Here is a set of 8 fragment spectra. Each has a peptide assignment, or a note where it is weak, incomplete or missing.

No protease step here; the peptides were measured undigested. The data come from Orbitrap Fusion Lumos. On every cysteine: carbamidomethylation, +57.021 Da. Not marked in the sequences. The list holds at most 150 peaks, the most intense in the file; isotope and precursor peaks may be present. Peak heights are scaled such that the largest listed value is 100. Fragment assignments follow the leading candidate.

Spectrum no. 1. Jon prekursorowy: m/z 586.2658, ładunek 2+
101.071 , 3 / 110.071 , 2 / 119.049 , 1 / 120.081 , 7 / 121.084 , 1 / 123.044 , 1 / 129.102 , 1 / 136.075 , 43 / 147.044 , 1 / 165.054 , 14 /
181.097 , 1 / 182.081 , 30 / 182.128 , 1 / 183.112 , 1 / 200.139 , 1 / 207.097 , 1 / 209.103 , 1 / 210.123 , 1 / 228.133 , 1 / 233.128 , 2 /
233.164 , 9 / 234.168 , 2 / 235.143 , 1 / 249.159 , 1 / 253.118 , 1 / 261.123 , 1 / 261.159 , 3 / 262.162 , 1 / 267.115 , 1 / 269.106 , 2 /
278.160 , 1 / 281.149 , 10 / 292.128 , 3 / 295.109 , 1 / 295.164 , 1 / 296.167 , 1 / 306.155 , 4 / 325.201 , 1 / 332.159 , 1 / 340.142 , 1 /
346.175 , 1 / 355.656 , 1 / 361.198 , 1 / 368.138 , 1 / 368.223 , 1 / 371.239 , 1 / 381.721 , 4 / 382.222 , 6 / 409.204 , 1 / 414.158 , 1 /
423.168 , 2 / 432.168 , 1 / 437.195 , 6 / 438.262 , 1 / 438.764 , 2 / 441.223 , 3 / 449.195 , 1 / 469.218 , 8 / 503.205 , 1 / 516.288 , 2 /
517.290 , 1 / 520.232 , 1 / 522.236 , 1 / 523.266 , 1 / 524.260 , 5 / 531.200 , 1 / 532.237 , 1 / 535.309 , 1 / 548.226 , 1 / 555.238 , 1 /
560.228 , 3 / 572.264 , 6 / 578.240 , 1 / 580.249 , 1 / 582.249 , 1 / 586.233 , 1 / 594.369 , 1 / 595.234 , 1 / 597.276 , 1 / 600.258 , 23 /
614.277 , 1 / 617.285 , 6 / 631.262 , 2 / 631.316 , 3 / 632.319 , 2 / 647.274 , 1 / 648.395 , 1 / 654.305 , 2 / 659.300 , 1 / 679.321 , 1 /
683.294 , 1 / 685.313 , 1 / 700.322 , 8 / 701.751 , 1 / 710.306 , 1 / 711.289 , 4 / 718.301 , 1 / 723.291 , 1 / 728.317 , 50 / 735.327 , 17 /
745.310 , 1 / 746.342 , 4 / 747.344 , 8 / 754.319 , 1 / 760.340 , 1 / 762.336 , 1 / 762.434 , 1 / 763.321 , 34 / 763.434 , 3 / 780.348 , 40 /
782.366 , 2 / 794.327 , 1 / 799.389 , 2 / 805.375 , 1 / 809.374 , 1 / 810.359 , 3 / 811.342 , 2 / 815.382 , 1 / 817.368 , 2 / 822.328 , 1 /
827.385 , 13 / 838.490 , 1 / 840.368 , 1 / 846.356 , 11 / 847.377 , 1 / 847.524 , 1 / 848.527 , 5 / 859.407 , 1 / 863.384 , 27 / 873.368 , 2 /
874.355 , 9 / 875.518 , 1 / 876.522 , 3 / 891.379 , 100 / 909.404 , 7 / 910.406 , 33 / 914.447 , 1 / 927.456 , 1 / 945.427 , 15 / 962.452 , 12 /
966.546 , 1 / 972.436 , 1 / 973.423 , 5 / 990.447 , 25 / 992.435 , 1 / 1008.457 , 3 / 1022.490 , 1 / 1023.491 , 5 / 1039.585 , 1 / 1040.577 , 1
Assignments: 182.081 y1, 281.149 y2, 409.204 y3, 572.264 y4, 840.368 y6, 1008.457 y8, 261.123 b2, 332.159 b3, 469.218 b4, 600.258 b5, 763.321 b6, 891.379 b7, 990.447 b8, 555.238 y4-NH3, 582.249 b5-H2O, 745.310 b6-H2O, 873.368 b7-H2O, 874.355 b7-NH3, 972.436 b8-H2O, 973.423 b8-NH3, 233.128 a2, 441.223 a4, 735.327 a6, 863.384 a7, 962.452 a8, 200.139 internal-QV-CO, 209.103 internal-AH, 228.133 internal-QV, 267.115 internal-MY-CO, 269.106 internal-HM, 292.128 internal-YQ, 295.109 internal-MY, 306.155 internal-PAH, 340.142 internal-AHM, 423.168 internal-MYQ, 432.168 internal-HMY, 437.195 internal-PAHM, 503.205 internal-AHMY, 522.236 internal-MYQV, 560.228 internal-HMYQ, 728.317 internal-PAHMYQ, 101.071 immonium Q, 110.071 immonium H, 136.075 immonium Y
Best match: YPAHMYQVY - 0.99
Intensity explained: 61%; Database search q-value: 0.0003; Protein match: Class E basic helix-loop-helix protein 40 (BHLHE40, O14503); Residues: 29-37

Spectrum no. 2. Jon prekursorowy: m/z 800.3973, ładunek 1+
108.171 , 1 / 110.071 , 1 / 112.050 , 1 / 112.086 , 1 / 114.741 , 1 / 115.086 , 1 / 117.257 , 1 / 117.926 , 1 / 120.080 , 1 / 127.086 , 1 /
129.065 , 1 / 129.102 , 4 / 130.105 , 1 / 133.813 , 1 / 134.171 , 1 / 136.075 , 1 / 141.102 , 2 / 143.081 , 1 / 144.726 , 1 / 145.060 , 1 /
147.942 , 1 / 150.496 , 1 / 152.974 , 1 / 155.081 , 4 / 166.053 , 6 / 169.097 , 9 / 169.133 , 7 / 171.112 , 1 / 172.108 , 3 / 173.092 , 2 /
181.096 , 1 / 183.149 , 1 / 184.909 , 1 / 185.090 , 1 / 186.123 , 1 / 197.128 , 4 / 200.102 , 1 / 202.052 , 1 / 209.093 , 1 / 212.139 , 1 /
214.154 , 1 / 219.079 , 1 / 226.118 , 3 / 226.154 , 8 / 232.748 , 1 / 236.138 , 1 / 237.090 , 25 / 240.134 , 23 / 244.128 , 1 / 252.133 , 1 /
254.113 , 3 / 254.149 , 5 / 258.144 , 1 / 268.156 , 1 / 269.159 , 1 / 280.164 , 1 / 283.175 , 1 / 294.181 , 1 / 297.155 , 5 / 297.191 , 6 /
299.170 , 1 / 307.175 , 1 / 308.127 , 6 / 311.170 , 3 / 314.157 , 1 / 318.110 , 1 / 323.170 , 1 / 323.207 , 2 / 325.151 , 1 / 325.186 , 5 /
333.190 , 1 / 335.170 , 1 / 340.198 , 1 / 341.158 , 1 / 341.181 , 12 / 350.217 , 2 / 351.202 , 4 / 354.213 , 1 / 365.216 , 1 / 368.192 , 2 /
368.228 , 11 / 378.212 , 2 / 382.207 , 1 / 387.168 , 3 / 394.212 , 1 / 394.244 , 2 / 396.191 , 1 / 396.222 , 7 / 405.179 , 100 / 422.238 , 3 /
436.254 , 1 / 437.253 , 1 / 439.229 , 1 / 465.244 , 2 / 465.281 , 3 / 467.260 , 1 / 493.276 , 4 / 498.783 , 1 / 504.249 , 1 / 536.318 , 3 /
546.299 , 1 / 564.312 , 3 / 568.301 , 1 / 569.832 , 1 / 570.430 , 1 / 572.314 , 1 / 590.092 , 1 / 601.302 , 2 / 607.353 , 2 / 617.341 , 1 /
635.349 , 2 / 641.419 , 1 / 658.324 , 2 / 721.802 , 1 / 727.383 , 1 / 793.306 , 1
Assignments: 166.053 y1, 237.090 y2, 308.127 y3, 405.179 y4, 504.249 y5, 601.302 y6, 658.324 y7, 143.081 b2, 200.102 b3, 297.155 b4, 396.222 b5, 493.276 b6, 564.312 b7, 635.349 b8, 173.092 y2-CH4SO, 219.079 y2-H2O, 244.128 y3-CH4SO, 341.181 y4-CH4SO, 387.168 y4-H2O, 378.212 b5-H2O, 546.299 b7-H2O, 617.341 b8-H2O, 115.086 a2, 172.108 a3, 269.159 a4, 368.228 a5, 465.281 a6, 536.318 a7, 607.353 a8, 127.086 internal-GP-CO, 129.065 internal-AG, 141.102 internal-PA-CO, 155.081 internal-GP, 169.097 internal-PA, 169.133 internal-PV-CO, 197.128 internal-PV, 226.118 internal-AGP, 240.134 internal-PAA, 254.149 internal-GPV, 294.181 internal-PVP, 325.186 internal-AGPV, 351.202 internal-GPVP, 365.216 internal-PVPA, 436.254 internal-PVPAA, 437.253 internal-PVPAA isotope
Best match: AAGPVPAAM[+15.9949] - 0.95
Intensity explained: 79%; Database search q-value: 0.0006; Protein match: T-box transcription factor TBX15 (TBX15, Q96SF7); Residues: 99-107

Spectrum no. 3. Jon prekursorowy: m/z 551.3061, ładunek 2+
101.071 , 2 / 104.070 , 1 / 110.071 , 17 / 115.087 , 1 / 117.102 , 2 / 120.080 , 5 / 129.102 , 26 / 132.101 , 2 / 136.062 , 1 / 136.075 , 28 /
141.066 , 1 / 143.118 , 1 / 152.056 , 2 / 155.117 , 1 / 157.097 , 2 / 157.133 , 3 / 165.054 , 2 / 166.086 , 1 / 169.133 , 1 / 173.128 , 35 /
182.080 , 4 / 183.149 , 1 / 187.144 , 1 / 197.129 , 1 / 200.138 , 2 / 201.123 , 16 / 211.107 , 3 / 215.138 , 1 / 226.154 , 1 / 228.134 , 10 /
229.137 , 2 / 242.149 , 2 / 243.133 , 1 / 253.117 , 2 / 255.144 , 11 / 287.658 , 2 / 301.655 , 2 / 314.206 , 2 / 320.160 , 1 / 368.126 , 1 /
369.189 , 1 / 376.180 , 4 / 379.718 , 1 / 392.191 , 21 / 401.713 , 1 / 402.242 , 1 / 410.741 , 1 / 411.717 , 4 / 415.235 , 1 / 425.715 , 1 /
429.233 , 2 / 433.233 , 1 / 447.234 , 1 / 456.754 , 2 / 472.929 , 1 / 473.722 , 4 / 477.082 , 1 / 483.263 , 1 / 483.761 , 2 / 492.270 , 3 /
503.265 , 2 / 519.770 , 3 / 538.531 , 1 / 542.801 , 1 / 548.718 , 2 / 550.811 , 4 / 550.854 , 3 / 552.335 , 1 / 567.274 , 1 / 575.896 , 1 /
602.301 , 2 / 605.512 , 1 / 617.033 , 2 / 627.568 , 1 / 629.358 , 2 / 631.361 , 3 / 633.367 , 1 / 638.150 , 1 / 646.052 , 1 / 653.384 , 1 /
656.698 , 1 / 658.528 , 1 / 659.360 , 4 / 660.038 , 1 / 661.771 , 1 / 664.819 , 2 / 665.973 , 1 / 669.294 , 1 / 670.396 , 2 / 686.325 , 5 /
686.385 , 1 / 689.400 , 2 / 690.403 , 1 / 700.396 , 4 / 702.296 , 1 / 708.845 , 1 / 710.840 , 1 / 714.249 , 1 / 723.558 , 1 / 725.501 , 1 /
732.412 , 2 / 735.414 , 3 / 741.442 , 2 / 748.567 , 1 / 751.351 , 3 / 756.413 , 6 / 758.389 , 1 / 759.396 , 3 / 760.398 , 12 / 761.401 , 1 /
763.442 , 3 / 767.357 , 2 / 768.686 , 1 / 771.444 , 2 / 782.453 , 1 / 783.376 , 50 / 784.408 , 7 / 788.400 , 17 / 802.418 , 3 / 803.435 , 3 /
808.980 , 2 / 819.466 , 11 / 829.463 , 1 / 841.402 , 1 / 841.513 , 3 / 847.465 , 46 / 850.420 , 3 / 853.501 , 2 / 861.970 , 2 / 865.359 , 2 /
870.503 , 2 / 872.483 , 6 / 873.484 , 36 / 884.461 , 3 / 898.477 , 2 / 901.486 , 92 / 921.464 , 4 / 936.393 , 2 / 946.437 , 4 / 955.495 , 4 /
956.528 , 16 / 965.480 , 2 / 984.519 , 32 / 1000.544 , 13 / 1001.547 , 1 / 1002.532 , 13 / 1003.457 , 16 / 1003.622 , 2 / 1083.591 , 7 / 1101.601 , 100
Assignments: 255.144 y2, 503.265 y4, 659.360 y5, 788.400 y6, 901.486 y7, 1000.544 y8, 201.123 b2, 314.206 b3, 700.396 b6, 847.465 b7, 984.519 b8, 884.461 y7-NH3, 492.270 y8-NH3^2+, 415.235 b7-H2O^2+, 483.761 b8-H2O^2+, 173.128 a2, 819.466 a7, 956.528 a8, 1101.601 parent, 110.071 immonium H, 120.080 immonium F, 1001.547 y8 isotope
Best match: TVIERTFHV - 0.99
Intensity explained: 49%; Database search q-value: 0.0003

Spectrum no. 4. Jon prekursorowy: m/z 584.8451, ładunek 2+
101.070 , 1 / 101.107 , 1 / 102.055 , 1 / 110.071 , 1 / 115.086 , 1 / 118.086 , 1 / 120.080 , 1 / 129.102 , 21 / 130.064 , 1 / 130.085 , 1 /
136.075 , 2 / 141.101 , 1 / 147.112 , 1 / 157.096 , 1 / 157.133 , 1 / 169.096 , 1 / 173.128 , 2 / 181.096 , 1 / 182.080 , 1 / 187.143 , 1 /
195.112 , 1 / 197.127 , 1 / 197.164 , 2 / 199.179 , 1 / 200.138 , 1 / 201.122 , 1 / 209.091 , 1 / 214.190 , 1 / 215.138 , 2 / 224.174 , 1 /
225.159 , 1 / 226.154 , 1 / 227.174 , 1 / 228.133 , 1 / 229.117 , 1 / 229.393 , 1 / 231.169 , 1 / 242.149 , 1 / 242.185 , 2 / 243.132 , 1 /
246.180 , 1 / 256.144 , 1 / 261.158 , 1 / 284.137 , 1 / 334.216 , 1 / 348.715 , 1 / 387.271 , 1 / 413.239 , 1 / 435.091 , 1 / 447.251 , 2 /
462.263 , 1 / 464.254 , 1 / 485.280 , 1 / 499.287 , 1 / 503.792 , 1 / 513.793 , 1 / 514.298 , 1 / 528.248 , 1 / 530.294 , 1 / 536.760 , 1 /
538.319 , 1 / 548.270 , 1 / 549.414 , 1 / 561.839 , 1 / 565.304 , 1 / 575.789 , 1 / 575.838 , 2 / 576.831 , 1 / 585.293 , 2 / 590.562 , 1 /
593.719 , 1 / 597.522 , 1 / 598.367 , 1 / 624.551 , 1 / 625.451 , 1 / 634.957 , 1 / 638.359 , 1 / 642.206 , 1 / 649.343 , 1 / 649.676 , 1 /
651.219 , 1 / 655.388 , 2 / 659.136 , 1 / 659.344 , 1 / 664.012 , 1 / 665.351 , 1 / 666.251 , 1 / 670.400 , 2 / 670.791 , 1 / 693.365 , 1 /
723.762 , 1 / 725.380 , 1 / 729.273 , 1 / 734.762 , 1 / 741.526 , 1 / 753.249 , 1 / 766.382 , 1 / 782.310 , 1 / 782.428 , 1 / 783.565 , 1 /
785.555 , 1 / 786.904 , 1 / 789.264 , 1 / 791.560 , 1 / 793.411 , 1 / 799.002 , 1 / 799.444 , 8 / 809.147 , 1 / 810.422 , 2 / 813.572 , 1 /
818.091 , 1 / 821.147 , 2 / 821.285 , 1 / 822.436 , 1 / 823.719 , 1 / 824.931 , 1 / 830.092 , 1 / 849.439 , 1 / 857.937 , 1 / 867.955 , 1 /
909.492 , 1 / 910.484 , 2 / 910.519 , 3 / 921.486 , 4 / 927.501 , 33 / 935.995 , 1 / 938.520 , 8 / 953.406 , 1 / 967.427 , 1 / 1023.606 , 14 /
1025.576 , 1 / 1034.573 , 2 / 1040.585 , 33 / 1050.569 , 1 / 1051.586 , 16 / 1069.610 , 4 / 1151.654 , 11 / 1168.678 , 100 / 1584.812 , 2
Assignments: 118.086 y1, 231.169 y2, 514.298 y4, 670.400 y5, 799.444 y6, 927.501 y7, 464.254 y7^2+, 1040.585 y8, 242.185 b2, 499.287 b4, 655.388 b5, 938.520 b7, 909.492 y7-H2O, 224.174 b2-H2O, 225.159 b2-NH3, 638.359 b5-NH3, 921.486 b7-NH3, 1034.573 b8-NH3, 101.107 a1, 214.190 a2, 910.519 a7, 575.838 parent-H2O^2+, 1168.678 parent, 101.070 immonium Q, 102.055 immonium E
Best match: KLQERPWLV - 0.99
Intensity explained: 57%; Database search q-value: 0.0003; Protein match: 4'-phosphopantetheine phosphatase (PANK4, Q9NVE7); Residues: 592-600

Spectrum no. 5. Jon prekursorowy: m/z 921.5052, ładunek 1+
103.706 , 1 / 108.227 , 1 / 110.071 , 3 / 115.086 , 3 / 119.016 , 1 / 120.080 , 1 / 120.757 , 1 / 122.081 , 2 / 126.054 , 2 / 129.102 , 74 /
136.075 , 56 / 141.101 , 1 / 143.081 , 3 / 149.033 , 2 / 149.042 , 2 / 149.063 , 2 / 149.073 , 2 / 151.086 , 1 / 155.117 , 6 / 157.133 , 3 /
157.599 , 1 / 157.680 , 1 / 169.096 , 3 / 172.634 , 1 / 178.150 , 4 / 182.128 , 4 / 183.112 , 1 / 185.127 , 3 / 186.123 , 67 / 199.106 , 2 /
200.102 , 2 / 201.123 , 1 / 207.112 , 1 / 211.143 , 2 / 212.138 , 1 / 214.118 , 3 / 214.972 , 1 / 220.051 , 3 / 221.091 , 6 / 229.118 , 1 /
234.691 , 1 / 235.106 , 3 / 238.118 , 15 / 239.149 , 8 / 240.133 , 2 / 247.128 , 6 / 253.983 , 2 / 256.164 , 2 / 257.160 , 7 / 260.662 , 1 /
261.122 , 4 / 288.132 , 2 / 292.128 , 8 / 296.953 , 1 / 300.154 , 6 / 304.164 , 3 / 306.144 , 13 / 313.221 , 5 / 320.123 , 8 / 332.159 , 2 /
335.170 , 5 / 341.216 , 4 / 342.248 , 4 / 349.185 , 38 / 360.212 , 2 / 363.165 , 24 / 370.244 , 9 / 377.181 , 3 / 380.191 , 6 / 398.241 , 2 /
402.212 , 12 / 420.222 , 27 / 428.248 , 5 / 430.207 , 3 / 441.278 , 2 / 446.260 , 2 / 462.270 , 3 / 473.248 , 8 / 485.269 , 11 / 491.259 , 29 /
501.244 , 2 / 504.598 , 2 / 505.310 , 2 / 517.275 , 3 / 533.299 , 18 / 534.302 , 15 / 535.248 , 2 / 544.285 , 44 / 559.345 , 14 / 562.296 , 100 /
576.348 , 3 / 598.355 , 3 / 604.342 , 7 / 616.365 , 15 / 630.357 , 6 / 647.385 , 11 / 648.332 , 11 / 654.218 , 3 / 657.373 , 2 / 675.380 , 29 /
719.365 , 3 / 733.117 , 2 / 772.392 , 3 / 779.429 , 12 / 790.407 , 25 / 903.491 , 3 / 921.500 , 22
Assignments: 247.128 y2, 360.212 y3, 559.345 y5, 616.365 y6, 779.429 y7, 143.081 b2, 306.144 b3, 363.165 b4, 491.259 b5, 562.296 b6, 675.380 b7, 790.407 b8, 229.118 y2-H2O, 598.355 y6-H2O, 473.248 b5-H2O, 544.285 b6-H2O, 657.373 b7-H2O, 772.392 b8-H2O, 115.086 a2, 335.170 a4, 534.302 a6, 647.385 a7, 903.491 parent-H2O, 921.500 parent, 157.133 internal-AL-CO, 185.127 internal-AL, 186.123 internal-GK, 207.112 internal-AY-CO, 221.091 internal-YG, 235.106 internal-AY, 257.160 internal-GKA, 292.128 internal-AYG, 300.154 internal-ALD, 313.221 internal-KAL, 349.185 internal-YGK, 370.244 internal-GKAL, 420.222 internal-AYGK, 428.248 internal-KALD, 136.075 immonium Y
Best match: AAYGKALDL - 0.99
Intensity explained: 68%; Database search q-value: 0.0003; Protein match: Toll-like receptor 8 (TLR8, Q9NR97); Residues: 480-488

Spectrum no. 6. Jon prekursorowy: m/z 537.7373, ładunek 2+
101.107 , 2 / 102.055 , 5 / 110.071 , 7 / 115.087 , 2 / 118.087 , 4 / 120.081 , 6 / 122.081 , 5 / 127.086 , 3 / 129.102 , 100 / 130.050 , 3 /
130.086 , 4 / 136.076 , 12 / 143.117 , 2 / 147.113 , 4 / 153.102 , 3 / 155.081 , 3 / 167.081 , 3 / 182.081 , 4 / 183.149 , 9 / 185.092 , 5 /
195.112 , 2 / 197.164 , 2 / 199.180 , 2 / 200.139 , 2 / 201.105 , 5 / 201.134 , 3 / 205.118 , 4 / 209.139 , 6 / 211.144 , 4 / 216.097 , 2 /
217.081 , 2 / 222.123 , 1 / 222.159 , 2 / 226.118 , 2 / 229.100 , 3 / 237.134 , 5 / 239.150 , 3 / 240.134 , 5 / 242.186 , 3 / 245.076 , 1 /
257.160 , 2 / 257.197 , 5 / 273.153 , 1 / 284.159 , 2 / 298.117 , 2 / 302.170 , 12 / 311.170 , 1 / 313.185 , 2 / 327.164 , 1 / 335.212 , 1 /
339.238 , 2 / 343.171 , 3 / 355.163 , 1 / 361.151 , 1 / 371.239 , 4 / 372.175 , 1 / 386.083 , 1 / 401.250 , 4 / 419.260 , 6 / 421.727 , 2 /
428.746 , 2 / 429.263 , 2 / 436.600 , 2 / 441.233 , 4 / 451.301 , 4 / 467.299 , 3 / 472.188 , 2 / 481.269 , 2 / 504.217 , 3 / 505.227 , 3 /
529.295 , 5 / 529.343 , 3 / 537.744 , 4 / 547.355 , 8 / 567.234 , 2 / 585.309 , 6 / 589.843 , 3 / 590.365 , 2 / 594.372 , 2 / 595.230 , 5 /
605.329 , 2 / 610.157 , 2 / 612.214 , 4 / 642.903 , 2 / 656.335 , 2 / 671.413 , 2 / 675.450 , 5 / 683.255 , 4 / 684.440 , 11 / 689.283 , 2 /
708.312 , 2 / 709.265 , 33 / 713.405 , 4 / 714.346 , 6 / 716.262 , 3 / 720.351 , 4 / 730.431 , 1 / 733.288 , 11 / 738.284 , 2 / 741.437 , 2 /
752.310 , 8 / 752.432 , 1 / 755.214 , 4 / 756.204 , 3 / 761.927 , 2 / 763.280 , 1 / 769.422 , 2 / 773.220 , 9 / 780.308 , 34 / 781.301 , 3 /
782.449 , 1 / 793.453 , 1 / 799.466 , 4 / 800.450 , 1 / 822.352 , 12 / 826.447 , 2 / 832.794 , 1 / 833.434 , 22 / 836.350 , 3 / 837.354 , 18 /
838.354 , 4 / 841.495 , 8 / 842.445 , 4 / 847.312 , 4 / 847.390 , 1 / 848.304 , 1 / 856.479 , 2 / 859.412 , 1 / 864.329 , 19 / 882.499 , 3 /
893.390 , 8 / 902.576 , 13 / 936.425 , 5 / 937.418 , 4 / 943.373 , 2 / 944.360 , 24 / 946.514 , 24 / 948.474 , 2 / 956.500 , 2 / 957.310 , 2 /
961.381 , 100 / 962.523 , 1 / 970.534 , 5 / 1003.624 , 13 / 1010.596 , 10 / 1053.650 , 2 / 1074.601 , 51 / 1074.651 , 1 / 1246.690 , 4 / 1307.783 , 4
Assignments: 182.081 y1, 504.217 y4, 733.288 y6, 864.329 y7, 961.381 y8, 211.144 b2, 708.312 b6, 822.352 b7, 893.390 b8, 716.262 y6-NH3, 943.373 y8-H2O, 944.360 y8-NH3, 472.188 y8-H2O^2+, 183.149 a2, 595.230 internal-PMNDH, 110.071 immonium H, 136.076 immonium Y
Best match: IPMNDHNAY - 0.99
Intensity explained: 25%; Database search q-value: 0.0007; Protein match: Beta-1,4-galactosyltransferase 1 (B4GALT1, P15291); Residues: 252-260

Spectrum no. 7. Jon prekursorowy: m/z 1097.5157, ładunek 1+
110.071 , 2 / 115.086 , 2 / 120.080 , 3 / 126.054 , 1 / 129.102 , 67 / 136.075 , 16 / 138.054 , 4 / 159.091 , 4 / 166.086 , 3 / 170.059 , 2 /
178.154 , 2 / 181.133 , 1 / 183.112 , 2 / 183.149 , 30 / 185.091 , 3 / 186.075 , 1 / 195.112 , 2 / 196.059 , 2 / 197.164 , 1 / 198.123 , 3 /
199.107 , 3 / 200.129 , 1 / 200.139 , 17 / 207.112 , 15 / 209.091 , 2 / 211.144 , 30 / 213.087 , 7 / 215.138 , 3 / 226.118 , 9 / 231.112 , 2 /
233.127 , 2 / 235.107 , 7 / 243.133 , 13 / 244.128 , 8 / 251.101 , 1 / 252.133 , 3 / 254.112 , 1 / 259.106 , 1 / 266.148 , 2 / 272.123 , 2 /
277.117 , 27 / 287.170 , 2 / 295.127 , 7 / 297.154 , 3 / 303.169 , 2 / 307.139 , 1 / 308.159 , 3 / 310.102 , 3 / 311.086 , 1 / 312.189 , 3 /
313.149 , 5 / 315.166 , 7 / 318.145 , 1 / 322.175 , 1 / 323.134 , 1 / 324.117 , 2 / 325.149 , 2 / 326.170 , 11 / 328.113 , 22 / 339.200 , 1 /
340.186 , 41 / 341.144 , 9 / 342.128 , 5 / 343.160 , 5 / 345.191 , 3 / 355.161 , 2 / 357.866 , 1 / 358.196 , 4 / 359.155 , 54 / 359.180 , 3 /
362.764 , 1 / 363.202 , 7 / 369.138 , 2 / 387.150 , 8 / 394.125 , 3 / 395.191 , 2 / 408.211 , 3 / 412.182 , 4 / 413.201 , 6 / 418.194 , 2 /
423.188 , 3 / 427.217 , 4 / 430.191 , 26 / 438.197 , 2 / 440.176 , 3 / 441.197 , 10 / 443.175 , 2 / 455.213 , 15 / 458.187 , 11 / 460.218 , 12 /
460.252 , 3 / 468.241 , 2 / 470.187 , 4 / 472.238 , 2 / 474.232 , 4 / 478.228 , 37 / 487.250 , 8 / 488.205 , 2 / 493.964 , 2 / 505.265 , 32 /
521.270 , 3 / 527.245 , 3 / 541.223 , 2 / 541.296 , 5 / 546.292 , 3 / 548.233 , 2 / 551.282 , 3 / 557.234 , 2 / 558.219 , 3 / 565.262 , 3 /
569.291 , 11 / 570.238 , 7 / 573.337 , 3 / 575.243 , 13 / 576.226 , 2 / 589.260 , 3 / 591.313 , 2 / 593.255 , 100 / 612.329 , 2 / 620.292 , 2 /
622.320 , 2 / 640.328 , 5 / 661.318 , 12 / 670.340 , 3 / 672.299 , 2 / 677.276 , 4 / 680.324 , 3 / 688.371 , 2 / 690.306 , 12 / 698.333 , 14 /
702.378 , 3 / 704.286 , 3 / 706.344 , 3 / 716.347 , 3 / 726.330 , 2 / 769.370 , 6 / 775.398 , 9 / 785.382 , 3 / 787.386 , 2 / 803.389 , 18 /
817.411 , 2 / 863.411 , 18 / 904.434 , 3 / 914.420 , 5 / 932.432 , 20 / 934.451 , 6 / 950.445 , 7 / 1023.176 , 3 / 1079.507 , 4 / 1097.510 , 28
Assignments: 166.086 y1, 295.127 y2, 408.211 y3, 505.265 y4, 620.292 y5, 863.411 y7, 934.451 y8, 235.107 b2, 363.202 b3, 478.228 b4, 593.255 b5, 690.306 b6, 803.389 b7, 932.432 b8, 277.117 y2-H2O, 487.250 y4-H2O, 460.218 b4-H2O, 575.243 b5-H2O, 576.226 b5-NH3, 672.299 b6-H2O, 785.382 b7-H2O, 914.420 b8-H2O, 207.112 a2, 565.262 a5, 775.398 a7, 904.434 a8, 1079.507 parent-H2O, 1097.510 parent, 315.166 internal-AKD, 322.175 internal-PLE-H2O, 326.170 internal-DPL, 328.113 internal-DDP, 340.186 internal-PLE, 359.155 internal-KDD, 430.191 internal-AKDD, 441.197 internal-DDPL, 455.213 internal-DPLE, 120.080 immonium F, 136.075 immonium Y
Best match: YAKDDPLEF - 0.99
Intensity explained: 55%; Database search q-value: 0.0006; Protein match: Integrin alpha-V (ITGAV, P06756); Residues: 110-118

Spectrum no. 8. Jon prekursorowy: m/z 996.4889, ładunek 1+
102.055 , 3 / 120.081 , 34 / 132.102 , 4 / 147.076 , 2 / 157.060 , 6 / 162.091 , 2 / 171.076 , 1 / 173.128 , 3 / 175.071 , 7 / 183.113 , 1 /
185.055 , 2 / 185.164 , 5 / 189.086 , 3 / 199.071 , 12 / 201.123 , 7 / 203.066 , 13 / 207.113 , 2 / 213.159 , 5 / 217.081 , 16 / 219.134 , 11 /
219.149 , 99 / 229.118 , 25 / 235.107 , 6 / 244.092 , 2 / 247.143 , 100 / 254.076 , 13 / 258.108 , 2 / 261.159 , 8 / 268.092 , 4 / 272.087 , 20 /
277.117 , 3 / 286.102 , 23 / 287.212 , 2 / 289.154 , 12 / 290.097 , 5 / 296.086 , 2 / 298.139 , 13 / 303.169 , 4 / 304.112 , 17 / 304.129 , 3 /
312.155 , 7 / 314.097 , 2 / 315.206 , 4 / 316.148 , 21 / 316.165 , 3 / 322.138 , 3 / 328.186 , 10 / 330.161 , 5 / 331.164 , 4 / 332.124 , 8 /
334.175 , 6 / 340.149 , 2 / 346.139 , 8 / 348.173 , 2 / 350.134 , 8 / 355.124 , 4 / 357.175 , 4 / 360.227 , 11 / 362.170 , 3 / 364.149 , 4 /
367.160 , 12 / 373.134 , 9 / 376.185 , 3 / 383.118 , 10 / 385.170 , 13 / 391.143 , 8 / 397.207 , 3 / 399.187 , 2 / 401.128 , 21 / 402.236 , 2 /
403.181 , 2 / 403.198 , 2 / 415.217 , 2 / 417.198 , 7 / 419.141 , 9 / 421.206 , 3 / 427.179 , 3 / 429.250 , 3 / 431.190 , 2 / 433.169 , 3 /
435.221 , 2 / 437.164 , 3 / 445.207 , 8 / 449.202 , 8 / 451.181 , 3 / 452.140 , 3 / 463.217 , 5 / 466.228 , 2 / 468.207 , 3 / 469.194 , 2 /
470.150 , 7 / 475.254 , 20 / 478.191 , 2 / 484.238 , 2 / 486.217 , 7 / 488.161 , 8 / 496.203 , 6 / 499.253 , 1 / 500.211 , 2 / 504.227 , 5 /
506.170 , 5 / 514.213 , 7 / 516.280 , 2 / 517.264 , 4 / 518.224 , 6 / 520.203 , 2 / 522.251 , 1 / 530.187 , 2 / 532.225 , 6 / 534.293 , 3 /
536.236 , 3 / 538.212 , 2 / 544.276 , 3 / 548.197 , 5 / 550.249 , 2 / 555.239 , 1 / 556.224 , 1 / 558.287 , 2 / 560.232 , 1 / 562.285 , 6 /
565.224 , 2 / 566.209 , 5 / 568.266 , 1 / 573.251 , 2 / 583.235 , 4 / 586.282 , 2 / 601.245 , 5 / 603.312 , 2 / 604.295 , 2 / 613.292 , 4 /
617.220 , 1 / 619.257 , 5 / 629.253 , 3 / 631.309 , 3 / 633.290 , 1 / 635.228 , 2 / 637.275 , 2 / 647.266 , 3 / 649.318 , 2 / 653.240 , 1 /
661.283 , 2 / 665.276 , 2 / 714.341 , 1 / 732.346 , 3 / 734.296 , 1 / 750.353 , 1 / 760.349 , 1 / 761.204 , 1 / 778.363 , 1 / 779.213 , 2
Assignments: 132.102 y1, 219.134 y2, 348.173 y3, 750.353 y7, 247.143 b2, 360.227 b3, 475.254 b4, 562.285 b5, 649.318 b6, 778.363 b7, 201.123 y2-H2O, 417.198 y4-H2O, 504.227 y5-H2O, 619.257 y6-H2O, 544.276 b5-H2O, 631.309 b6-H2O, 760.349 b7-H2O, 219.149 a2, 534.293 a5, 272.087 internal-DSS-H2O, 286.102 internal-SSE-H2O, 290.097 internal-DSS, 298.139 internal-LDS-H2O, 304.112 internal-SSE, 316.148 internal-LDS, 328.186 internal-VLD, 391.143 internal-SSES, 403.181 internal-LDSS, 415.217 internal-VLDS, 419.141 internal-DSSE, 102.055 immonium E, 120.081 immonium F
Best match: FVLDSSESI - 0.50 / FVIDSSESI - 0.50
The I/L forms fit the peaks equally well.